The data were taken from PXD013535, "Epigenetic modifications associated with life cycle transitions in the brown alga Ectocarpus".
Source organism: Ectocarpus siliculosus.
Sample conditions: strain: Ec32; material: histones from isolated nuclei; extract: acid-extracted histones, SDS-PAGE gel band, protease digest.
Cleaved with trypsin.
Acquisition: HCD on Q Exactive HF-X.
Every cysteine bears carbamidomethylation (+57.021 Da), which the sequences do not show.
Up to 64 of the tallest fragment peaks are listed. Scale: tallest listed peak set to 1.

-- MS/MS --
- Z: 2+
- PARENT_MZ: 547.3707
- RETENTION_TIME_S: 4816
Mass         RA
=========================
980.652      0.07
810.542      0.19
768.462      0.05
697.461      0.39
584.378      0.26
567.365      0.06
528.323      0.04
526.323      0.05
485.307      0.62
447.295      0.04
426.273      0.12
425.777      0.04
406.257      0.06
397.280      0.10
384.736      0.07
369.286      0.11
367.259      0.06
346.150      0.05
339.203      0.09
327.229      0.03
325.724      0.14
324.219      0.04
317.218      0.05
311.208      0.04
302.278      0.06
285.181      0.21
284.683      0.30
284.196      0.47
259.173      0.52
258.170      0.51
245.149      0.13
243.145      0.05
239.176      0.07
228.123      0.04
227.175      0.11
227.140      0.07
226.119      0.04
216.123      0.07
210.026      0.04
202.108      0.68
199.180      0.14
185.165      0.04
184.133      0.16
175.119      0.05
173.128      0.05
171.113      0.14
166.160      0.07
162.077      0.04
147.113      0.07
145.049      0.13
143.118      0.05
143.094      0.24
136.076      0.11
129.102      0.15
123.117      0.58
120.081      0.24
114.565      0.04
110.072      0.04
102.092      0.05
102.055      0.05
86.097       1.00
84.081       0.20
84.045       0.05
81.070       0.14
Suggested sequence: LGLLLVPAGLK [99%]
Modified residues: none
Formula: C53H96N12O12
Theoretical neutral mass: 1092.7271 Da
Mass error: -0.2 ppm
Backbone bonds with an ion: 8 of 10
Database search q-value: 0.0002
From protein: acetylornithine transaminase (ACOAT, D7G583)
Location: 435-445
Measured neutral mass: 1092.727 Da
Peak identities: immonium L/I 86.097, y5 485.307, b3 284.196, y7 697.461, y6 584.378, immonium K-NH3 84.081, y8 810.542, y1-H2O 129.102, b2 171.113, a4 369.286, b4 397.280, int PAGL 339.203, y1 147.113, y10 980.652, a2 143.118, y3 317.218, int PAG 226.119